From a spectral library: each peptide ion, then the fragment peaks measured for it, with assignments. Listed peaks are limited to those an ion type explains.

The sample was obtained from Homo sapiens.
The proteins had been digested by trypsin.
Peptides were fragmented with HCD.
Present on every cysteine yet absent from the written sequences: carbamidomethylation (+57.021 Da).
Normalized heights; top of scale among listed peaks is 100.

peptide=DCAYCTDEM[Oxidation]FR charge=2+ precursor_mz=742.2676
peak 102.055 26 "imm. E"
peak 120.081 13 "imm. F"
peak 136.075 24 "imm. Y"
peak 175.118 41 "y(1)"
peak 248.067 16 "a(2)"
peak 276.064 97 "b(2)"
peak 347.101 94 "b(3)"
peak 510.163 21 "b(4)"
peak 534.264 13 "y(4)-CH4SO"
peak 649.290 16 "y(5)-CH4SO"
peak 713.287 16 "y(5)"
peak 750.338 16 "y(6)-CH4SO"
peak 814.340 73 "y(6)"
peak 910.374 74 "y(7)-CH4SO"
peak 974.371 100 "y(7)"
peak 1073.427 51 "y(8)-CH4SO"
peak 1137.421 62 "y(8)"
peak 1208.458 53 "y(9)"
Assignment confidence: 0.99

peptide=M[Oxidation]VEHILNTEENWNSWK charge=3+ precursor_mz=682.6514
peak 147.113 43 "y(1)"
peak 159.091 54 "imm. W"
peak 183.113 16 "b(2)-CH4SO"
peak 200.139 39 "internal LN-CO"
peak 213.087 18 "internal TE-H2O"
peak 216.098 16 "internal NT"
peak 219.116 40 "a(2)"
peak 228.134 57 "internal LN"
peak 231.097 17 "internal TE"
peak 247.111 15 "b(2)"
peak 251.150 18 "internal HI"
peak 267.108 24 "internal EH"
peak 301.129 20 "internal NW"
peak 333.191 23 "y(2)"
peak 376.154 17 "b(3)"
peak 420.224 40 "y(3)"
peak 449.214 20 "b(4)-CH4SO"
peak 468.735 19 "b(8)-H2O++"
peak 477.738 16 "b(8)++"
peak 513.212 55 "b(4)"
peak 517.241 23 "y(4)-NH3"
peak 534.263 72 "y(4)"
peak 562.300 26 "b(5)-CH4SO"
peak 598.301 32 "a(5)"
peak 626.296 78 "b(5)"
peak 720.346 56 "y(5)"
peak 739.379 65 "b(6)"
peak 834.387 69 "y(6)"
peak 853.421 46 "b(7)"
peak 946.402 26 "y(7)-NH3"
peak 963.429 100 "y(7)"
peak 1092.478 29 "y(8)"
Assignment confidence: 0.99